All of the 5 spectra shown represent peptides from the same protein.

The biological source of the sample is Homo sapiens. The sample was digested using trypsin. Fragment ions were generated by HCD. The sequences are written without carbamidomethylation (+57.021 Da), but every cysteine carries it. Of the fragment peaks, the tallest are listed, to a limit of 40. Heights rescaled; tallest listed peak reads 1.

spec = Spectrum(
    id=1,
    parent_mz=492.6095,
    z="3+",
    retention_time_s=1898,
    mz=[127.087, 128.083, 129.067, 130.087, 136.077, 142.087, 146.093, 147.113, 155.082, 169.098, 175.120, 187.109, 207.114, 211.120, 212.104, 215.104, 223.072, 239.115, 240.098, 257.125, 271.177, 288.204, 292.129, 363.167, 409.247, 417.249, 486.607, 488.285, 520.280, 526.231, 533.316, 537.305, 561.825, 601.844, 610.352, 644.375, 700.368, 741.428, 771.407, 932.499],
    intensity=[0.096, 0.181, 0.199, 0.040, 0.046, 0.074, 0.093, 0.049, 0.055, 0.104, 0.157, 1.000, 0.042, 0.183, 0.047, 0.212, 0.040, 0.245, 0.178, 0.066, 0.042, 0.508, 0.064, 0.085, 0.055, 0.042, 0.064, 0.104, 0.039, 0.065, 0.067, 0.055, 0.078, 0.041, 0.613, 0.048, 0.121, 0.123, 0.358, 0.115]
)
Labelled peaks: 175.120: y1 | 288.204: y2 | 417.249: y3 | 488.285: y4 | 644.375: y6 | 741.428: y7 | 533.316: y10^2 | 561.825: y11^2 | 610.352: y12^2 | 257.125: b2 | 271.177: y2-NH3 | 601.844: y12-NH3^2 | 239.115: b2-H2O | 240.098: b2-NH3 | 486.607: p-H2O^3 | 127.087: int. PG-CO | 155.082: int. PG | 169.098: int. AP
Top candidate: QQPGPRAPGVAELR, 99%

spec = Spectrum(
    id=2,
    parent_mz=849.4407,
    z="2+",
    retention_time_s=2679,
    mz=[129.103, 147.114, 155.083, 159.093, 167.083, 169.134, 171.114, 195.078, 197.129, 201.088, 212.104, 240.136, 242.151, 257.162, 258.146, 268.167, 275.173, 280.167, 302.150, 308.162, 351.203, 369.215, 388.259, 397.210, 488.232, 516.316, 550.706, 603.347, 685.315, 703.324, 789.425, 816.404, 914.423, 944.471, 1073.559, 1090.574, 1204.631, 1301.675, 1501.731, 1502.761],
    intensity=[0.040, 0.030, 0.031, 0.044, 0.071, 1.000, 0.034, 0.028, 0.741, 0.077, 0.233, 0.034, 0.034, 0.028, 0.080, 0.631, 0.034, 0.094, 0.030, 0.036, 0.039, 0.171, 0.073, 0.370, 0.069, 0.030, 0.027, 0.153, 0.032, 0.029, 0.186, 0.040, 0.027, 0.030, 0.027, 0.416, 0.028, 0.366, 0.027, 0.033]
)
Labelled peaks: 147.114: y1 | 275.173: y2 | 388.259: y3 | 516.316: y4 | 603.347: y5 | 789.425: y6 | 1090.574: y9 | 1204.631: y10 | 1301.675: y11 | 1501.731: y13 | 197.129: b2 | 268.167: b3 | 397.210: b4 | 129.103: y1-H2O | 257.162: y2-H2O | 258.146: y2-NH3 | 1073.559: y9-NH3 | 169.134: a2 | 369.215: a4 | 155.083: int. PG | 171.114: int. VA | 201.088: int. AE | 212.104: int. PN | 242.151: int. QL | 302.150: int. PGF | 488.232: int. PGFW | 703.324: int. PGFWSQ | 159.093: immonium W
Top candidate: PVAEPNPGFWSQLQK, 99%

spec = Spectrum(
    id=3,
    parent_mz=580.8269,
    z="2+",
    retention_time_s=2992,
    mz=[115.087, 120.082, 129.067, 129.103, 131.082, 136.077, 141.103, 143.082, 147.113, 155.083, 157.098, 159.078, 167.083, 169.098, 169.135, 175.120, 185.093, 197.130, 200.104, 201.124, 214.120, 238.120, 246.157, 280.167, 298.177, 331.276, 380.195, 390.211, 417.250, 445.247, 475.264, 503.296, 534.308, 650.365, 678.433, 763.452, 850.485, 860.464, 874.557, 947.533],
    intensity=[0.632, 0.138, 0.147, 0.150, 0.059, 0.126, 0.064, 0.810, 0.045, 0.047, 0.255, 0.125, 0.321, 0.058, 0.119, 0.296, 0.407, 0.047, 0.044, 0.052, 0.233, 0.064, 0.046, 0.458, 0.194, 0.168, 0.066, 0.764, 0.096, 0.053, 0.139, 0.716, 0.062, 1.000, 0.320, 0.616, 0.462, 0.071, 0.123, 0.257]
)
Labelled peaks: 175.120: y1 | 246.157: y2 | 390.211: y4 | 503.296: y5 | 650.365: y6 | 763.452: y7 | 850.485: y8 | 947.533: y9 | 143.082: b1 | 214.120: b2 | 380.195: b4-H2O | 115.087: a1 | 131.082: int. SA-CO | 141.103: int. AP-CO | 157.098: int. PS-CO | 159.078: int. SA | 167.083: int. PS-H2O | 169.098: int. AP | 185.093: int. PS | 201.124: int. SL | 280.167: int. PSL-H2O | 298.177: int. PSL | 445.247: int. PSLF | 120.082: immonium F
Top candidate: (+43.01)-VAPSLFLGSAR, 99%

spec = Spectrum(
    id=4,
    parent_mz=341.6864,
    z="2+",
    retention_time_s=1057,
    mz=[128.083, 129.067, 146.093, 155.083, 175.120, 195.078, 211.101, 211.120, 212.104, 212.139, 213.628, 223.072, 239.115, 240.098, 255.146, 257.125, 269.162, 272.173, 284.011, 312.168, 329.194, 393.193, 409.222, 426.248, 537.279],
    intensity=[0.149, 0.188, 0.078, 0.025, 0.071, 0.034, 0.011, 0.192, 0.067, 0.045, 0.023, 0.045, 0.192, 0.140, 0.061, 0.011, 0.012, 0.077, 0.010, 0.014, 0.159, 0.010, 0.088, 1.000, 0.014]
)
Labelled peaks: 175.120: y1 | 272.173: y2 | 329.194: y3 | 426.248: y4 | 213.628: y4^2 | 257.125: b2 | 255.146: y2-NH3 | 312.168: y3-NH3 | 409.222: y4-NH3 | 537.279: y5-NH3 | 239.115: b2-H2O | 240.098: b2-NH3 | 393.193: b4-H2O | 155.083: int. PG
Top candidate: QQPGPR, 95%

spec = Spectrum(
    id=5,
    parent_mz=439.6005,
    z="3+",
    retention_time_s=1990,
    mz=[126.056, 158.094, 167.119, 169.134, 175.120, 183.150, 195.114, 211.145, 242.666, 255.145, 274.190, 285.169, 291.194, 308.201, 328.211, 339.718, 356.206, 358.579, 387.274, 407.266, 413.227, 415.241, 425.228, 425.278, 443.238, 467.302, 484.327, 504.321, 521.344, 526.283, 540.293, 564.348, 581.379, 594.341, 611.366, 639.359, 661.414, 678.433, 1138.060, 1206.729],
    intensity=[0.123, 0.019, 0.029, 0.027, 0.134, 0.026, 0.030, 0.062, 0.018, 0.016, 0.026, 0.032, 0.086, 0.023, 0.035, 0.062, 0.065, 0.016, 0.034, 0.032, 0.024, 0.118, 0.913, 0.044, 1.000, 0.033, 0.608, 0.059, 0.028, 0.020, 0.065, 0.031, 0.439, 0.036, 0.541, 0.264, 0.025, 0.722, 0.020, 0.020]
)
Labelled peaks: 175.120: y1 | 274.190: y2 | 387.274: y3 | 484.327: y4 | 242.666: y4^2 | 581.379: y5 | 291.194: y5^2 | 678.433: y6 | 339.718: y6^2 | 285.169: b3 | 356.206: b4 | 443.238: b5 | 540.293: b6 | 639.359: b7 | 158.094: y1-NH3 | 467.302: y4-NH3 | 564.348: y5-NH3 | 661.414: y6-NH3 | 425.228: b5-H2O | 328.211: a4 | 415.241: a5 | 611.366: a7 | 167.119: int. PP-CO | 183.150: int. PL-CO | 195.114: int. PP | 211.145: int. PL | 308.201: int. PPL | 407.266: int. PPLV | 504.321: int. PPPLV
Top candidate: RGAASPVPPPLVR, 99%

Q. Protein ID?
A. Dual specificity phosphatase 28 (DUSP28, Q4G0W2).

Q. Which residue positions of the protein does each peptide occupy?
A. RGAASPVPPPLVR (9-21), VAPSLFLGSAR (22-32), QQPGPR (54-59), QQPGPRAPGVAELR (54-67), PVAEPNPGFWSQLQK (138-152).

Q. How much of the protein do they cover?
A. 53/176 residues (30%).